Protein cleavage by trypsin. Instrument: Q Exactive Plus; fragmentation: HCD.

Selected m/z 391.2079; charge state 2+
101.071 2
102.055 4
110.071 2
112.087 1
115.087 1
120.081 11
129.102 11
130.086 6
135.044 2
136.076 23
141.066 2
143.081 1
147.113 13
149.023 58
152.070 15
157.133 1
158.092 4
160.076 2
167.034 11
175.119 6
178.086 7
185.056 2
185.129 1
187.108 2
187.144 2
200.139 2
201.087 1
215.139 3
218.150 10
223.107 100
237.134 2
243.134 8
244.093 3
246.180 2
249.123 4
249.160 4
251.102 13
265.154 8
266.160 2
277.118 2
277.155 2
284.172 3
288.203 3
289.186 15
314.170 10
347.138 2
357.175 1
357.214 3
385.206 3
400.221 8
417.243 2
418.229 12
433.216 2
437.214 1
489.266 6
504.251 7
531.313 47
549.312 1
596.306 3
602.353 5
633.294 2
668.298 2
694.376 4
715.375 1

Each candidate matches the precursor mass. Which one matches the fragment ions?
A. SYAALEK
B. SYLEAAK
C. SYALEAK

Candidate B: SYLEAAK. Number of matched b and y ions: 5 for A, 8 for B and 6 for C.

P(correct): 0.99
Fragment ions: 223.11 (a2), 531.31 (y5), 136.08 (immonium Y), 289.19 (y3), 147.11 (y1), 251.10 (b2), 418.23 (y4), 129.10 (y1-H2O), 314.17 (int. LEA), 218.15 (y2), 400.22 (y4-H2O), 243.13 (int. LE), 130.09 (y1-NH3), 102.06 (immonium E), 694.38 (y6), 249.16 (int. YL-CO), 385.21 (int. LEAA), 215.14 (int. LE-CO), 266.16 (y5²⁺), 200.14 (y2-H2O), 277.16 (int. YL), 201.09 (int. EA), 115.09 (int. AA-CO), 143.08 (int. AA)